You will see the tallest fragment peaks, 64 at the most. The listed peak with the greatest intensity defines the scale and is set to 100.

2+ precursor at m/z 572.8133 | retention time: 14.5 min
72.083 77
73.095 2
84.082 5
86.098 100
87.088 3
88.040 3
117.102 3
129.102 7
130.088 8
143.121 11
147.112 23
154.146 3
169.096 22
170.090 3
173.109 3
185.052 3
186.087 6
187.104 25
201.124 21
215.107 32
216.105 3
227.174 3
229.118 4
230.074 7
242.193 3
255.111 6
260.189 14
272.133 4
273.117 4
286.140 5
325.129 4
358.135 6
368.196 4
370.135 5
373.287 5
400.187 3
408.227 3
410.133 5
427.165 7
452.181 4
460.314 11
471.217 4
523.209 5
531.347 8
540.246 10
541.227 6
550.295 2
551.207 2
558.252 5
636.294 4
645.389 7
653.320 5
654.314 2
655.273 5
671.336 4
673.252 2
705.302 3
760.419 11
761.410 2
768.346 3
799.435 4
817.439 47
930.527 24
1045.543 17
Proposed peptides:
1) VDLGDNASIIK 99%
Modifications: none
Elemental formula: C49H85N13O18
Precursor error: -1.3 ppm
Explained intensity: 76%
Protein's organism: Apis mellifera
Observed mass: 1143.612 Da
Stretches of unproven order: none
Fragment annotation:
ion	m/z
y1	147.112
y2	260.189
y3	373.287
y4	460.314
y5	531.347
y6	645.389
y7	760.419
y8	817.439
y9	930.527
y10	1045.543
b2	215.107
y1-H2O	129.102
y1-NH3	130.088
y8-H2O	799.435
a2	187.104
internal NA	186.087
internal SI	201.124
internal II	227.174
internal DL	229.118
internal DN	230.074
internal NAS-H2O	255.111
internal NAS	273.117
internal DLG	286.140
internal GDNA	358.135
internal LGDN	400.187
imm V	72.083
imm K-NH3	84.082
imm L/I	86.098
imm D	88.040
y7 M+1	761.410

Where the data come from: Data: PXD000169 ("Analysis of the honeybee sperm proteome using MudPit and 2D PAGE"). Organism(s): Apis mellifera. Conditions of this sample: material: sperm; time: adult male, 2-3 weeks after emergence; method: MudPIT, strong cation exchange then C18, Agilent QTOF. Enzymatic digestion was performed using trypsin.